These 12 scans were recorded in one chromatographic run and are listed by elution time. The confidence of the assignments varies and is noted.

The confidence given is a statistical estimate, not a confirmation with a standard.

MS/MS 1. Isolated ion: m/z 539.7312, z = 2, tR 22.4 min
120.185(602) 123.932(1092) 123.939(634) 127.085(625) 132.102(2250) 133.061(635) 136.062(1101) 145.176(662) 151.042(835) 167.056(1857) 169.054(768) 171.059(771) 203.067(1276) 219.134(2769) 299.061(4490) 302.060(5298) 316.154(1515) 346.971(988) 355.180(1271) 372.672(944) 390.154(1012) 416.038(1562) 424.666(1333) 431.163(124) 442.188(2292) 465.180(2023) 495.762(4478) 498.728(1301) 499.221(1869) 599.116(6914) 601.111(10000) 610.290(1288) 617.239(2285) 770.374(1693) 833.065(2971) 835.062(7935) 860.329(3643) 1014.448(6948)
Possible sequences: unknown
Measured neutral mass: 1077.448 Da

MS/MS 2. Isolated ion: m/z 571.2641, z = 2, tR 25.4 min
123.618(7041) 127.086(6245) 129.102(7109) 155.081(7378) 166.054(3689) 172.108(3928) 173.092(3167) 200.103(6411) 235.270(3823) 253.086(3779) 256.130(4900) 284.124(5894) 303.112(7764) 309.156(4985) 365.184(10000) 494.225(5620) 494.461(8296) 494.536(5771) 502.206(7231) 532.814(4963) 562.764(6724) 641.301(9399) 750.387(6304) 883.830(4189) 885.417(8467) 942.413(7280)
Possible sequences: {"QATAEFEKAM[+15.9949]": "90%"}
Protein: Peroxisomal biogenesis factor 19 (PEX19, P40855)
Organism: Homo sapiens
Measured neutral mass: 1140.514 Da
Assigned peaks: 166.05 y1, 365.18 y3, 494.23 y4, 641.30 y5, 942.41 y8, 200.10 b2, 173.09 y2-64, 284.12 b3-17, 172.11 a2

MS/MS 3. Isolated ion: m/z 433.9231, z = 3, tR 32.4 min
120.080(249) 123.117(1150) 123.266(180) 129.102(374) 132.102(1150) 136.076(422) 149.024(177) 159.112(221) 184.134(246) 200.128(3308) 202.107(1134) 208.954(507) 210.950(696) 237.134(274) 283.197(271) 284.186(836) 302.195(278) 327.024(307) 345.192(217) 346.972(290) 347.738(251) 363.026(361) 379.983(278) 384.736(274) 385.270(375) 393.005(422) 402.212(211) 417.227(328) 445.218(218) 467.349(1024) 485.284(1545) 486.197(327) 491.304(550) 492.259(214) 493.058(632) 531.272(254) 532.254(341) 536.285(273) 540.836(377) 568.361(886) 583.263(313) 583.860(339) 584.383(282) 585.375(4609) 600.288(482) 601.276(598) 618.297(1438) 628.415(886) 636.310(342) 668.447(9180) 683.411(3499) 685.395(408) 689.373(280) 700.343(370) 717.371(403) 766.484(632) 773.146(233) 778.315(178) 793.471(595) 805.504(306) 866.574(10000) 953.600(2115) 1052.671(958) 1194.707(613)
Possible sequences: no reliable match
Measured neutral mass: 1298.747 Da

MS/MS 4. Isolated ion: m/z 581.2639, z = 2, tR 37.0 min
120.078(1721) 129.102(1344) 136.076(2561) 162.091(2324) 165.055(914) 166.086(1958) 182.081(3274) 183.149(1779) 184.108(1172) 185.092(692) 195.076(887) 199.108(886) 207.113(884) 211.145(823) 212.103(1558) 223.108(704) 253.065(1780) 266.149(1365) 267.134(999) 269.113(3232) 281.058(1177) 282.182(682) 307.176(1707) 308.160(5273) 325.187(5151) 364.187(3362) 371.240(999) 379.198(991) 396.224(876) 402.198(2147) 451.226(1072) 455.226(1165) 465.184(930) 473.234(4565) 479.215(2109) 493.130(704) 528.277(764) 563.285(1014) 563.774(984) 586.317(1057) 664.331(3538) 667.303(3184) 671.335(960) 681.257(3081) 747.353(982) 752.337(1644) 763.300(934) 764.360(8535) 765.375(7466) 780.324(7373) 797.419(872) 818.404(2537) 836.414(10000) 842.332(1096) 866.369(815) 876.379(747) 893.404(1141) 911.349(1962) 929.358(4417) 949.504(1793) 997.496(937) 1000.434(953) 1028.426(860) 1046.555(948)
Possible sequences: {"NAHDENVLSY": "90%"}
Protein: Inositol 1,4,5-trisphosphate-gated calcium channel ITPR3 (ITPR3, Q14573)
Organism: Homo sapiens
Measured neutral mass: 1160.513 Da
Assigned peaks: 182.08 y1, 269.11 y2, 681.26 b6, 780.32 b7, 893.40 b8, 364.19 y3-18, 763.30 b7-17, 876.38 b8-17, 136.08 imm Y
Probably mixed in: NPIATGKDPTF, 2+, precursor 580.80. Ions: 166.09 y1, 212.10 b2, 267.13 y2, 325.19 b3, 396.22 b4, 479.22 y4, 664.33 y6, 765.38 y7, 836.41 y8, 1046.56 y10

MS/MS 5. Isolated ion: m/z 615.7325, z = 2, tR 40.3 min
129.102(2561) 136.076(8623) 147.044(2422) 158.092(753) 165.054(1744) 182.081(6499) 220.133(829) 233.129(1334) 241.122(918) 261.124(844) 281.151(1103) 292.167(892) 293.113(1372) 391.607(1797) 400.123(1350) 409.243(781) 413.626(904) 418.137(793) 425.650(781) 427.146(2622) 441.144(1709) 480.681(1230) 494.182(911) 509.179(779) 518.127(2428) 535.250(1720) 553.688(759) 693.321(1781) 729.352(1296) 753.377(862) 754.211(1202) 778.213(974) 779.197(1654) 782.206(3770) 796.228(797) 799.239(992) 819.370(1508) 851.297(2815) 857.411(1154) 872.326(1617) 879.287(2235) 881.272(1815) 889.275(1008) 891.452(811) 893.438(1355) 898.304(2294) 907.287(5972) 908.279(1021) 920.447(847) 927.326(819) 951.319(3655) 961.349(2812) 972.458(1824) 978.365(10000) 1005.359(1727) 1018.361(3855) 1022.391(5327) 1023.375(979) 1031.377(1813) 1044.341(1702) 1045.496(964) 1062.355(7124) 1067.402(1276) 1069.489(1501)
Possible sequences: no peptide assigned
Measured neutral mass: 1229.450 Da

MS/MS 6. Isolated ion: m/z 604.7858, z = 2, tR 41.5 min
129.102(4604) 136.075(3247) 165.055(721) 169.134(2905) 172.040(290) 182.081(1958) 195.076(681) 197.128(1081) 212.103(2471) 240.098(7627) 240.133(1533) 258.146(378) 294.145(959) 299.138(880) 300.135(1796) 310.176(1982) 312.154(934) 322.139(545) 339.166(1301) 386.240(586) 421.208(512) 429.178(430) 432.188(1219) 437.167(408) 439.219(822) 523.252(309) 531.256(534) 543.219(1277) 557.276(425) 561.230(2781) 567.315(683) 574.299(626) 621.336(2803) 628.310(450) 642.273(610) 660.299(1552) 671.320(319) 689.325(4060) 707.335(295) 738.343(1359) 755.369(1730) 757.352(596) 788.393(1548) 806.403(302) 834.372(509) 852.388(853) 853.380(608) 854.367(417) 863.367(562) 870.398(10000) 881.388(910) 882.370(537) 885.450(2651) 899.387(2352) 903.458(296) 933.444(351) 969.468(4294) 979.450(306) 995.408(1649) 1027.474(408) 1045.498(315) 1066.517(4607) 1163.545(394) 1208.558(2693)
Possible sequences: {"NPEDWKEKY": "95%"}
Protein: Procollagen-lysine,2-oxoglutarate 5-dioxygenase 1 (PLOD1, Q02809)
Organism: Homo sapiens
Measured neutral mass: 1207.557 Da
Assigned peaks: 182.08 y1, 310.18 y2, 439.22 y3, 567.32 y4, 212.10 b2, 899.39 b7, 1027.47 b8, 421.21 y3-18, 979.45 y7-18, 195.08 b2-17, 881.39 b7-18, 882.37 b7-17, 1208.56 p, 136.08 imm Y

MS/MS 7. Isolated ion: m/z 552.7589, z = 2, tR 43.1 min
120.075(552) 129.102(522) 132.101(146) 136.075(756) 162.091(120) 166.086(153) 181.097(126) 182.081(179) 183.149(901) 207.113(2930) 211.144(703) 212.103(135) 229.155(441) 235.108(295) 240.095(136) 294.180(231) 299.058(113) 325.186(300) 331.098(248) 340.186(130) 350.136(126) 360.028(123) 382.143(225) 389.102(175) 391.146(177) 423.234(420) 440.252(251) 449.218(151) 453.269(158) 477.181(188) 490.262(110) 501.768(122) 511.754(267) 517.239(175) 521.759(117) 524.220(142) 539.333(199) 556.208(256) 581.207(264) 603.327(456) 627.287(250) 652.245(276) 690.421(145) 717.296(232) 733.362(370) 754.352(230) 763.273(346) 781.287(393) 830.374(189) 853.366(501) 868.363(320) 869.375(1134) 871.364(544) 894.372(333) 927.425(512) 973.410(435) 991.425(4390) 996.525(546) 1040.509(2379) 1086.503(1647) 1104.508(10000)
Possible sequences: {"LPELDEPEY": "75%"}
Measured neutral mass: 1103.503 Da
Assigned peaks: 182.08 y1, 652.25 y5, 894.37 y7, 991.43 y8, 211.14 b2, 340.19 b3, 453.27 b4, 973.41 y8-18, 183.15 a2, 1104.51 p, 136.08 imm Y

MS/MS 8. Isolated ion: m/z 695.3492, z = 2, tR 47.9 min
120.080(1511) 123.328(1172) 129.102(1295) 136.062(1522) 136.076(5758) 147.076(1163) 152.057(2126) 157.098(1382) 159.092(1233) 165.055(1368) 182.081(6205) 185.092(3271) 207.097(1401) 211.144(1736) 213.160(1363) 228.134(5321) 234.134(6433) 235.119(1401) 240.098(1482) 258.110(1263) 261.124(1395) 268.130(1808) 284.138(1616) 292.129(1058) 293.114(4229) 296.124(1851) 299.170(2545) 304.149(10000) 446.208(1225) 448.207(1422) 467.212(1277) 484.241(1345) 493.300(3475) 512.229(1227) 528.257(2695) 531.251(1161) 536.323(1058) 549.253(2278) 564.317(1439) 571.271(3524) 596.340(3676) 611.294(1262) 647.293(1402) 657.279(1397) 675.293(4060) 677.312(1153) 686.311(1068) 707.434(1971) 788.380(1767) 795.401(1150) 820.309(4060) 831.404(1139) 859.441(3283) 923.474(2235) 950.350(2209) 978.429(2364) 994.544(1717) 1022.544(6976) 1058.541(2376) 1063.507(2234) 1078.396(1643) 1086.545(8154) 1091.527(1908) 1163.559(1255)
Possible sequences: {"GGLALM[+15.9949]GGHLYPST": "98%"}
Protein: NAD(P) transhydrogenase, mitochondrial (NNT, Q13423)
Organism: Homo sapiens
Measured neutral mass: 1388.684 Da
Assigned peaks: 207.10 y2, 304.15 y3, 467.21 y4, 831.40 y8, 978.43 y9, 1091.53 y10, 228.13 b3, 299.17 b4, 923.47 b10, 1086.55 b11, 1022.54 b11-64, 1058.54 a11, 136.08 imm Y

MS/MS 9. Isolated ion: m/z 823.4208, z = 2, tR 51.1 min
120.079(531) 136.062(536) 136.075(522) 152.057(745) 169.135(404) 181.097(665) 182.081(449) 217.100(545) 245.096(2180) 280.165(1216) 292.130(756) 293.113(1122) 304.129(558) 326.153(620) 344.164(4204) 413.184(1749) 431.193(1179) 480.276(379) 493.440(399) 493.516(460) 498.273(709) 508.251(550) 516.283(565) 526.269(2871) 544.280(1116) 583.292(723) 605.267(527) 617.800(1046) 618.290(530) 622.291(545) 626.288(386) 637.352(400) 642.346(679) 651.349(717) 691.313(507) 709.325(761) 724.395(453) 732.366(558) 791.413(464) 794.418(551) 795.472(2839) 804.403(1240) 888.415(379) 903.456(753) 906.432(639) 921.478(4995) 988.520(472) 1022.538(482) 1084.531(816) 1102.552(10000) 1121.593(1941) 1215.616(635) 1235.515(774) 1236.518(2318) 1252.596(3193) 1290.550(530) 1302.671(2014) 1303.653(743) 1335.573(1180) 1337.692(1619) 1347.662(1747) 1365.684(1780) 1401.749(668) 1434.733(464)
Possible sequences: unassigned
Measured neutral mass: 1644.827 Da

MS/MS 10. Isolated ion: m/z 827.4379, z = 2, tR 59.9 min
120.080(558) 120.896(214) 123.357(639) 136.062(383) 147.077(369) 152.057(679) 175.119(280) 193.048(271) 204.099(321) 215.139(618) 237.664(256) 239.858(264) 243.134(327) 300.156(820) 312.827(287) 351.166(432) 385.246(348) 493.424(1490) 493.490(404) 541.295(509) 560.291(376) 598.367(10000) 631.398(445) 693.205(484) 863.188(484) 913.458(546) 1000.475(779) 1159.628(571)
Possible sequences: {"IEGLQISKSLSM[+15.9949]FGQ": "99%"}
Protein: Integrin alpha-4 (ITGA4, P13612)
Organism: Homo sapiens
Measured neutral mass: 1652.861 Da
Assigned peaks: 147.08 y1, 204.10 y2, 351.17 y3, 913.46 y8, 1000.48 y9, 243.13 b2, 300.16 b3, 541.30 b5, 215.14 a2, 120.08 imm F

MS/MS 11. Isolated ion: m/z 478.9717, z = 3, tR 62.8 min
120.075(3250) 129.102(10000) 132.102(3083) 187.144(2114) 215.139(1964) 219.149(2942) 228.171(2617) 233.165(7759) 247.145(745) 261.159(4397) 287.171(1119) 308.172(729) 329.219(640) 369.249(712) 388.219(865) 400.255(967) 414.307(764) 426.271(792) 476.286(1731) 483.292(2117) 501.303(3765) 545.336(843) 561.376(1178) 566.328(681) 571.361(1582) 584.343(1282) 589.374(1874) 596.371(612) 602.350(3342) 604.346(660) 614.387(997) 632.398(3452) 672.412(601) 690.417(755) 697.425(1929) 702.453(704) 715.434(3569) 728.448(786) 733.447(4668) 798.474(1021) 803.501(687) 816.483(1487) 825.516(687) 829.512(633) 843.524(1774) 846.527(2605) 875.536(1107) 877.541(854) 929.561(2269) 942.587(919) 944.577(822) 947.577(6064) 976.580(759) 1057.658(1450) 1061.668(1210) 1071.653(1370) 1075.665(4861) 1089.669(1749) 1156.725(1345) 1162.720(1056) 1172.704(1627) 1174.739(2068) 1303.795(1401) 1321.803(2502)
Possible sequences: none found
Measured neutral mass: 1433.893 Da

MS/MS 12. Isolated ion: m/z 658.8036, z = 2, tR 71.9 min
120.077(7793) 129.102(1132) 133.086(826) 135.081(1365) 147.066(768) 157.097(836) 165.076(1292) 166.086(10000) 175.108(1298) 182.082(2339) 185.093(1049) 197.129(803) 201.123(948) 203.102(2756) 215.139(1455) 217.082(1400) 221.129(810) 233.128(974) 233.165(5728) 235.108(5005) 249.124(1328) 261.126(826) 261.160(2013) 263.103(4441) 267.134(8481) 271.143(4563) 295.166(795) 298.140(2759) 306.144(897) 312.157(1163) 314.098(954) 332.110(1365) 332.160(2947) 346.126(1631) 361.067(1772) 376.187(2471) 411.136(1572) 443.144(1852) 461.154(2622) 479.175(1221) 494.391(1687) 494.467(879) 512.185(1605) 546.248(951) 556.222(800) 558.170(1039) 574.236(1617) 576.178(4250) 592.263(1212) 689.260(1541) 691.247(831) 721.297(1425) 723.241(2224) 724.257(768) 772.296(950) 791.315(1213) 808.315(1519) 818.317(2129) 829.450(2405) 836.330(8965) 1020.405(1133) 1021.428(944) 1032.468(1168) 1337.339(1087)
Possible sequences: {"IFDSEEDITTF": "99%"}
Protein: TBC1 domain family member 9B (TBC1D9B, Q66K14)
Organism: Homo sapiens
Measured neutral mass: 1315.593 Da
Assigned peaks: 166.09 y1, 267.13 y2, 261.16 b2, 376.19 b3, 592.26 b5, 721.30 b6, 836.33 b7, 249.12 y2-18, 818.32 b7-18, 233.17 a2, 314.10 internal DSE-18, 332.11 internal DSE, 346.13 internal SEE, 461.15 internal DSEE, 479.18 internal FDSE

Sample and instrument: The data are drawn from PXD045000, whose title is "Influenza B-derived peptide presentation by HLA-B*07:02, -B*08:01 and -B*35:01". The sample was taken from Homo sapiens. Conditions of this sample: strain: C1R.B*35:01; material: B-lymphoblastoid cells; genotype: transfected with HLA-B*35:01; treatment: uninfected; extract: HLA class I peptides immunopurified with W6/32 antibody; fraction: pool 4. The peptides were not produced by a protease digestion step. Analysis was carried out on Q Exactive.